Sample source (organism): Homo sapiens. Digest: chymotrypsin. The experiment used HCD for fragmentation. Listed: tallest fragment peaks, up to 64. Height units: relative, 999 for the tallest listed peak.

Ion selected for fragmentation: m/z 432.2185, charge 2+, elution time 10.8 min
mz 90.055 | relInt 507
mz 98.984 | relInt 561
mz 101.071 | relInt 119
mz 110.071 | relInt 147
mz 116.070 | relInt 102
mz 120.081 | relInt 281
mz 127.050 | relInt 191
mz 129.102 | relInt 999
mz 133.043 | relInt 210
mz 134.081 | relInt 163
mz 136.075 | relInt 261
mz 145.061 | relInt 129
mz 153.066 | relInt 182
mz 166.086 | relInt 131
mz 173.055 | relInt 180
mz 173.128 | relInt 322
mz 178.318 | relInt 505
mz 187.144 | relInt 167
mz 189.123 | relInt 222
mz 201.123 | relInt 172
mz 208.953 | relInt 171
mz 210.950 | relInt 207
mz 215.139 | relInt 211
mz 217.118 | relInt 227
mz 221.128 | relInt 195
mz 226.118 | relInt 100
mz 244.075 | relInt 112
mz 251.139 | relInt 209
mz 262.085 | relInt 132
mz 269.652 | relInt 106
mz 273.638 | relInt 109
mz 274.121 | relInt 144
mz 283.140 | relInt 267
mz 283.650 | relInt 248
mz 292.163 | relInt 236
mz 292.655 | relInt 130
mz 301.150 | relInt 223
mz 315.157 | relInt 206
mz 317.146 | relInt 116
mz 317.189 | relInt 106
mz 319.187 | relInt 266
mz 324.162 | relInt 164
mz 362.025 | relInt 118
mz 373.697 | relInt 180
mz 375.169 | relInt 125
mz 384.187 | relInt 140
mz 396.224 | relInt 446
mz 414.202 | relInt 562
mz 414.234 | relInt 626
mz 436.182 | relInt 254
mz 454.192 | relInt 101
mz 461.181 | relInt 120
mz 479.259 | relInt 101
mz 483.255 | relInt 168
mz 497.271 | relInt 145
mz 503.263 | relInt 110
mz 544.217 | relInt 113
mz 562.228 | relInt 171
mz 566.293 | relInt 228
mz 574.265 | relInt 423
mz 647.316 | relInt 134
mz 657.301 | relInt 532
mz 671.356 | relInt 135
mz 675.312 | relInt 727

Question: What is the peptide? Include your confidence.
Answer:
1. GDKLC[Carbamidomethyl]TVA 99%

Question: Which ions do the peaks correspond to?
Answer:
m/z 90.055: y1 +A
m/z 189.123: y2 +V
m/z 173.055: b2 +GD
m/z 301.150: b3 +K
m/z 414.234: b4 +L
m/z 574.265: b5 +C[Carbamidomethyl]
m/z 675.312: b6 +T
m/z 283.140: b3-H2O
m/z 396.224: b4-H2O
m/z 657.301: b6-H2O
m/z 145.061: a2
m/z 647.316: a6
m/z 375.169: int LC[Carbamidomethyl]T
m/z 503.263: int KLC[Carbamidomethyl]T
m/z 133.043: imm C(cam)

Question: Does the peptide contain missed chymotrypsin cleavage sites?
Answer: Missed after L4; count 1.

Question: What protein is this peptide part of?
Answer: Albumin (ALB, P02768), residues 95 to 102.

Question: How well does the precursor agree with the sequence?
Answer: The calculated m/z equals 432.2182; accordingly, the error equals +0.7 ppm.

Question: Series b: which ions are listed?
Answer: b2, b3, b4, b5 and b6.